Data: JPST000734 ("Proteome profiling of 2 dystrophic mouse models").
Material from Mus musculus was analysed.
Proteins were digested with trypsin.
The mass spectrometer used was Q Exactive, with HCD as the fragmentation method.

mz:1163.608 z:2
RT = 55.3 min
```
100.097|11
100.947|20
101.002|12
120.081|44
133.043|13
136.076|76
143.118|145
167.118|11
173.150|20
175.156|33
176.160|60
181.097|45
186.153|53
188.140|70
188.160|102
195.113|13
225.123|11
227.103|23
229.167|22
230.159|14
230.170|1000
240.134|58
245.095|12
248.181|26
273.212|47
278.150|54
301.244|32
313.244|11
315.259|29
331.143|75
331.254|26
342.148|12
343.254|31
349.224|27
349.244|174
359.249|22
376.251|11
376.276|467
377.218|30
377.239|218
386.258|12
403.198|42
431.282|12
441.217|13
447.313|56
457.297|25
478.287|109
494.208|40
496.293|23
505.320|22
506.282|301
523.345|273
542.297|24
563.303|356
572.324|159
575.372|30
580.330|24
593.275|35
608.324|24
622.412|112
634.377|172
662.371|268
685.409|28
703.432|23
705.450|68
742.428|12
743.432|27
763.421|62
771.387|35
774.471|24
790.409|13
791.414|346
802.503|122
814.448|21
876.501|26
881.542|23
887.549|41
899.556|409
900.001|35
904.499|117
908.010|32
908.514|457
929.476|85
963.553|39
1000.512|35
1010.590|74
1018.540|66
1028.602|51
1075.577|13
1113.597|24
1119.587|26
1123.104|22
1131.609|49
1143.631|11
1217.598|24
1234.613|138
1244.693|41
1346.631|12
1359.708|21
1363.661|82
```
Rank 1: (tmt)-FEGVELNTDEPPM(ox)VFK(tmt) (prob. 99%)
Modified residues: a TMT 6/10/11-plex tag on the N-terminus, oxidation on M13 and a TMT 6/10/11-plex tag on K16; Chemical formula: C100[13C]8H166N20[15N]2O32S; Explained intensity: 66%; Cleavages seen: 13 of 15; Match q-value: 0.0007; Organism: Mus musculus; Precursor neutral mass: 2325.201 Da; Order not fixed by the main ion series: P11-M13
Fragment annotation: y1 +K(tmt) 376.276, y2 +F 523.345, y3 +V 622.412, y6 +PPM(ox) 963.553, b1 +(tmt)-F 377.239, b2 +E 506.282, b3 +G 563.303, b4 +V 662.371, b5 +E 791.414, b6 +L 904.499, b7 +N 1018.540, b8 +T 1119.587, b9 +D 1234.613, b10 +E 1363.661, y1-NH3 359.249, y4-CH4SO 705.450, y5-CH4SO 802.503, y6-CH4SO 899.556, y7-CH4SO 1028.602, y7-NH3 1075.577, y8-CH4SO 1143.631, b9-NH3 1217.598, b10-NH3 1346.631, a1 349.244, a2 478.287, a4 634.377, a5 763.421, a6 876.501, prec-CH4SO 2+ 1131.609, internal PP-CO 167.118, internal PP 195.113, internal EP 227.103, internal PM(ox) 245.095, internal PPM(ox) 342.148, internal PPM(ox)V 441.217, imm(F) 120.081, intact tag 230.170